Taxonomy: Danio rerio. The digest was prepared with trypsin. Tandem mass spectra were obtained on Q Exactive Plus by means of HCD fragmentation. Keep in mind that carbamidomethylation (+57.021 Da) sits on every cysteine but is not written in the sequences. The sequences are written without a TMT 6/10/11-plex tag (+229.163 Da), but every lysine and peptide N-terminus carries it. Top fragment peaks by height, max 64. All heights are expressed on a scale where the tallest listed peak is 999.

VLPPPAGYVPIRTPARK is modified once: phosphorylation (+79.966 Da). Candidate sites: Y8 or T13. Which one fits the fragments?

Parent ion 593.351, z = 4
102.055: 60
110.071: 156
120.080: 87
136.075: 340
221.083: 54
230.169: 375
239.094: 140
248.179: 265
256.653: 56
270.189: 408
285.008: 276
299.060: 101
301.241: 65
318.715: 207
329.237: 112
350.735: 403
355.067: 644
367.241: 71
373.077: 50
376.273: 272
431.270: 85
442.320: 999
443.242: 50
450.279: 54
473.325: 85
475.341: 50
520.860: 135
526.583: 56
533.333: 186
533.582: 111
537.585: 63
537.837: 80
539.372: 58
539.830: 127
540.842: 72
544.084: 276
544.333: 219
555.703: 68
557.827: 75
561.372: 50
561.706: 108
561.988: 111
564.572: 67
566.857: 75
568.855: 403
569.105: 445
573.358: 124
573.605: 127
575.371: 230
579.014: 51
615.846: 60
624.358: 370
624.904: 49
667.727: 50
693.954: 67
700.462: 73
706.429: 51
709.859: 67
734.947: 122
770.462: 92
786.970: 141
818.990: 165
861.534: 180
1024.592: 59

Site = T13; peptide = VLPPPAGYVPIRT[+79.9663]PARK. Judged by y(8)(2+) at 624.358 and b(8) at 1024.592, the fit is to T13 and not to Y8.

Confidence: 0.99
Matched peaks: imm. Y = 136.075 | tag ion = 230.169 | int IR = 270.189 | a(1) = 301.241 | b(1) = 329.237 | y(4)(2+) = 350.735 | int PIR = 367.241 | y(1) = 376.273 | b(2) = 442.320 | b(3) = 539.372 | precursor-98(4+) = 568.855 | precursor-98(4+)+i = 569.105 | y(8)-98(2+) = 575.371 | y(8)-17(2+) = 615.846 | y(8)(2+) = 624.358 | y(9)-98(2+) = 624.904 | y(4) = 700.462 | y(10)-98(2+) = 706.429 | y(11)-98(2+) = 734.947 | y(12)-98(2+) = 770.462 | b(13)-98(2+) = 786.970 | y(13)-98(2+) = 818.990 | b(7) = 861.534 | b(8) = 1024.592